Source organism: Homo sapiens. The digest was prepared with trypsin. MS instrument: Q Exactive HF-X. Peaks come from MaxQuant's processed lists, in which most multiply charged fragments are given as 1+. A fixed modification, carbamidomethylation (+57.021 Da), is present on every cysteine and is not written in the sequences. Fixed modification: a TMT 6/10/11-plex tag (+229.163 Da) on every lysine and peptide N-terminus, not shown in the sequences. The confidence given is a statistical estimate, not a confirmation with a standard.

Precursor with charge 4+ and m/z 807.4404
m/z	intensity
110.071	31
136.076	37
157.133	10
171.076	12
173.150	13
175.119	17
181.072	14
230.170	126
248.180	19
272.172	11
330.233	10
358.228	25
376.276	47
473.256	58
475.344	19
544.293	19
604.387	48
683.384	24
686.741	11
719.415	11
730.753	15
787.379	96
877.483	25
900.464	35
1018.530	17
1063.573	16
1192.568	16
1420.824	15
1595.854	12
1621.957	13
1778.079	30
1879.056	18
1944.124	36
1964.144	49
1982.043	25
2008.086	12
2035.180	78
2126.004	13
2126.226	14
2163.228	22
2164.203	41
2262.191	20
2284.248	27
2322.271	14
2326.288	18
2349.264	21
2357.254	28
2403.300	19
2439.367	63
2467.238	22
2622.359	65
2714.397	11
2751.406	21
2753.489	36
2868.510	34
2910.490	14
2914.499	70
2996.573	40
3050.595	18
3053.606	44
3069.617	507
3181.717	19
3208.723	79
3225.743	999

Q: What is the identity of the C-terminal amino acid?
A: Lysine (K).

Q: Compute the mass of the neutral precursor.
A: It comes to 3225.732 Da, via (m/z − 1.00728) × 4.

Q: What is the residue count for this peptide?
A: Number of residues: 20.

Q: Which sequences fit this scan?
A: QDAQDLYEAGEKKWGTDEVK [99%]

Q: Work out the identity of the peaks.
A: 376.28: y1; 475.34: y2; 604.39: y3; 719.42: y4; 877.48: y6; 1063.57: y7; 1420.82: y8; 1778.08: y9; 1964.14: y11; 2035.18: y12; 358.23: b1; 473.26: b2; 544.29: b3; 787.38: b5; 900.46: b6; 1192.57: b8; 2164.20: b13; 330.23: a1; 136.08: imm(Y); 230.17: whole tag

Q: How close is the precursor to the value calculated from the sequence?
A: Expected m/z 807.4405; deviation -0.1 ppm.

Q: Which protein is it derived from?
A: Annexin A4 (ANXA4, P09525), residues 173 to 192.